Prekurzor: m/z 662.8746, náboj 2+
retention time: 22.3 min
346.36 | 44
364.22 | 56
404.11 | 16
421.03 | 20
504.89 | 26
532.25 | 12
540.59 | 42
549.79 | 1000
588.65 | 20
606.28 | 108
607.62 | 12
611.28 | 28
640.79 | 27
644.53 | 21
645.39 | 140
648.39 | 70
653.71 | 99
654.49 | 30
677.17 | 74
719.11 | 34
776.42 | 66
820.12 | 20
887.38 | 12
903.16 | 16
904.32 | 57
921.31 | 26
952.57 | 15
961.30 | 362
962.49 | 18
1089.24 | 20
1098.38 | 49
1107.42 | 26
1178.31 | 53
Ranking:
1. LLHGQVATTWAK, 99%
PTMs: none | Chemical formula: C61H97N17O16 | Mass error: +3.6 ppm | Backbone bonds with an ion: 10 of 11 | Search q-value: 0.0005 | Taxon: Trichococcus patagoniensis | Order not fixed by the main ion series: none
Annotation: 364.22 b(3); 421.03 b(4); 504.89 y(4); 540.59 y(10)-H2O^2; 549.79 y(10)^2; 606.28 y(5) or y(11)^2; 648.39 b(6); 653.71 p-H2O^2; 677.17 y(6); 719.11 b(7); 776.42 y(7); 820.12 b(8); 921.31 b(9); 961.30 y(9); 962.49 y(9) isotope; 1098.38 y(10); 1107.42 b(10); 1178.31 b(11)

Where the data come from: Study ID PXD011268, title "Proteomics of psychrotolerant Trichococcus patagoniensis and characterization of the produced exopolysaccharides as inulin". Sample origin: Trichococcus patagoniensis. Conditions of this sample: strain: DSM 18806T; material: cells; treatment: growth at 30 °C; extract: French press lysate, in-gel tryptic digest; fraction: gel slice c. Digestion protease: trypsin. Mass spectrometer LTQ Orbitrap, fragmentation CID. The fragment scans are low resolution (about ±0.5 m/z).